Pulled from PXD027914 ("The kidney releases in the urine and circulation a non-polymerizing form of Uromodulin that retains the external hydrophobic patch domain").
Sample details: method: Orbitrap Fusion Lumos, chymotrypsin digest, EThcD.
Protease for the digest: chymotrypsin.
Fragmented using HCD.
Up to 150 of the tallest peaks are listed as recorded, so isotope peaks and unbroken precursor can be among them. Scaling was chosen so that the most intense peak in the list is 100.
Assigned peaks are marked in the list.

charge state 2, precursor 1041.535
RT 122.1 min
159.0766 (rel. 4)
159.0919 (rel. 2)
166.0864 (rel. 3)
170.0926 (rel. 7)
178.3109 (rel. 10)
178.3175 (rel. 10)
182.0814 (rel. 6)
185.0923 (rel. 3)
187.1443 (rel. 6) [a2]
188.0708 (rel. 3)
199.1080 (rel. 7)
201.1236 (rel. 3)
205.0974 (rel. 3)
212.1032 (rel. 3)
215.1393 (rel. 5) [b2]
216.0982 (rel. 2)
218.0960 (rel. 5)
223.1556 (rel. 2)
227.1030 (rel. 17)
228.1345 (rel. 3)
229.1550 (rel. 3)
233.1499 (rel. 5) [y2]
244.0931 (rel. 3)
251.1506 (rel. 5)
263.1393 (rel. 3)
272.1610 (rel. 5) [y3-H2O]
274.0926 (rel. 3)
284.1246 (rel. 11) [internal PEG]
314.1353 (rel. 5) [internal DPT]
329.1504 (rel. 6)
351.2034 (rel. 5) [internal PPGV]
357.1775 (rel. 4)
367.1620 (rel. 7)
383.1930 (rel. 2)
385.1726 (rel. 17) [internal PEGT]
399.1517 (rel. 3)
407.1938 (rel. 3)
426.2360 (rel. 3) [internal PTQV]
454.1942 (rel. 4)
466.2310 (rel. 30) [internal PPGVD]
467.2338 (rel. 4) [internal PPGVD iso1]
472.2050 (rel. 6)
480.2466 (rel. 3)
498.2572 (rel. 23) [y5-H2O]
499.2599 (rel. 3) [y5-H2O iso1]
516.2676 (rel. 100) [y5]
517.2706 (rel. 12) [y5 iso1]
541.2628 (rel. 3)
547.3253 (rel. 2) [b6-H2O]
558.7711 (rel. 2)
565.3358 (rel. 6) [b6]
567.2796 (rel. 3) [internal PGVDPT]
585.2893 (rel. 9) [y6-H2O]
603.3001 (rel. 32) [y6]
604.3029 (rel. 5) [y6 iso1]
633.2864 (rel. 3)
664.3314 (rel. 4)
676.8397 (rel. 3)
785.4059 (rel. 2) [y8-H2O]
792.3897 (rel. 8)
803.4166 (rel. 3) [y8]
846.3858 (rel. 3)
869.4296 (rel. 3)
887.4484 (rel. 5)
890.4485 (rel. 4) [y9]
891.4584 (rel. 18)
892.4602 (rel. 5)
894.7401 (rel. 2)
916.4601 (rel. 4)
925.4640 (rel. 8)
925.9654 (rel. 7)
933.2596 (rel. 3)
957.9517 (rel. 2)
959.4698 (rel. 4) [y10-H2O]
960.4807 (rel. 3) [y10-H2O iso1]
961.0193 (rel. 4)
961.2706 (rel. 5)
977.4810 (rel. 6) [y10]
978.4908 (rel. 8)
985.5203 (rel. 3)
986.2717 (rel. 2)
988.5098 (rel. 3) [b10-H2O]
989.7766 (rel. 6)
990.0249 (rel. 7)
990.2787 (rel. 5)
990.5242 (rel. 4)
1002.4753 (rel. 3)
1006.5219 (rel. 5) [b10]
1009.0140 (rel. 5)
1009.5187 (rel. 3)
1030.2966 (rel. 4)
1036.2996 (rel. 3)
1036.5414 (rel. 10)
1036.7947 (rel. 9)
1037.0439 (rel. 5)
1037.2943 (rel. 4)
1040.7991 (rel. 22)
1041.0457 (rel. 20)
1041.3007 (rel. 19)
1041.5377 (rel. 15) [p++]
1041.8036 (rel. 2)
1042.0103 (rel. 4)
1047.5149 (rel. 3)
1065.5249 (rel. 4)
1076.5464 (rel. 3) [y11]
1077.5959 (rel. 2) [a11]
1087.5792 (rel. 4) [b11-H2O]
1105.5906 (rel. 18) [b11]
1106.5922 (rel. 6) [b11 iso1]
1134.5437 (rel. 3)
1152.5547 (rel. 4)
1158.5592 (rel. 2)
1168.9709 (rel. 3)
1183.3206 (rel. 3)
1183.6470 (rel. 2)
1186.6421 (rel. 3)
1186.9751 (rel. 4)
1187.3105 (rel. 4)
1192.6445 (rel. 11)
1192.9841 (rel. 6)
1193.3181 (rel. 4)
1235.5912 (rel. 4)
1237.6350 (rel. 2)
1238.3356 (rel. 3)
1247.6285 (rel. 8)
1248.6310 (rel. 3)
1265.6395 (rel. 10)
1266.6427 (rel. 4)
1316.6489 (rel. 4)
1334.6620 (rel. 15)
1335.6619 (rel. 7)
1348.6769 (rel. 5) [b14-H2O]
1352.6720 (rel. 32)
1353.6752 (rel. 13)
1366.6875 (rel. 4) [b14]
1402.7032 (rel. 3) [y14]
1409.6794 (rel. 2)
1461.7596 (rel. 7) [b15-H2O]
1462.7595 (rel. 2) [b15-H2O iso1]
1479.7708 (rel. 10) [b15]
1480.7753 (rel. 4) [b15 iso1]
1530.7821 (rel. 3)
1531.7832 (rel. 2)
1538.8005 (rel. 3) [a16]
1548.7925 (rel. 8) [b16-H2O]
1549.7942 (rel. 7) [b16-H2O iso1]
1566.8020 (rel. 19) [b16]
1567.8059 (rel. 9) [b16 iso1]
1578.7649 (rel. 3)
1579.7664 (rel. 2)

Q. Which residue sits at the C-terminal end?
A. Leucine or isoleucine (L/I).

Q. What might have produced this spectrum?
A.
#1 TLPPGVDPTQVSSSLSPEGTL | 99%

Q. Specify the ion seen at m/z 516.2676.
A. The peak at m/z 516.2676 comes from y5, that is, the last 5 residues (PEGTL), charge 1+.

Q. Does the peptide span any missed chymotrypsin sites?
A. Missed cleavage count: 1; located after L15.

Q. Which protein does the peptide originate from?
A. Heat shock protein beta-1 (HSPB1, P04792), residues 143 to 163.

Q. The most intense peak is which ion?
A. You are looking at y5 at m/z 516.2676, which corresponds to the last 5 residues (PEGTL), charge 1+.